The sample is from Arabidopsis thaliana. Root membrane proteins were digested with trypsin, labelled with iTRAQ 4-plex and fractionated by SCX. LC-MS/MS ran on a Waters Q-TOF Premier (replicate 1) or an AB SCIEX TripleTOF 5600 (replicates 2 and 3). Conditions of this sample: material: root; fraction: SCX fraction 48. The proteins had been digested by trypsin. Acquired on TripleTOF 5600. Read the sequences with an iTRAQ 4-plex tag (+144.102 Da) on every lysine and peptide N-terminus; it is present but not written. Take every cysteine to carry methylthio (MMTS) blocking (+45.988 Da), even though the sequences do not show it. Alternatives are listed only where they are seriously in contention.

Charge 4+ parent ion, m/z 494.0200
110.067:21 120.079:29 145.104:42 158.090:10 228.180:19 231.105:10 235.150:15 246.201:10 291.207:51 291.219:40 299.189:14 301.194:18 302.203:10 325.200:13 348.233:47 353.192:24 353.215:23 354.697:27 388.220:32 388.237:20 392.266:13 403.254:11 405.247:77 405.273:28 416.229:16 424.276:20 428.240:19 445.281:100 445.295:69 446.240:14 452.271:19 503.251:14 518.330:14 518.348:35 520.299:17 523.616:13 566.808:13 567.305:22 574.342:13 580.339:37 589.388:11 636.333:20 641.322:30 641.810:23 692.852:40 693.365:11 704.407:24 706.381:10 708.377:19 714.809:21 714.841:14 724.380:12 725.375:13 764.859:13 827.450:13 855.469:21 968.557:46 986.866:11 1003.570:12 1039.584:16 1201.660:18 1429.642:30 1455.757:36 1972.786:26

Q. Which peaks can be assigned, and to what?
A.
291.22: y1
518.35: y3
589.39: y4
704.41: y5
353.22: b2
452.27: b3
580.34: b4
354.70: b5++
855.47: b6
428.24: b6++
968.56: b7
1039.58: b8
520.30: b8++
692.85: b11++
1455.76: b12
388.24: y2-NH3
424.28: a3
120.08: immonium F

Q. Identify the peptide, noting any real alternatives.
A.
#1 AHVQQFLATEDALNK - very strong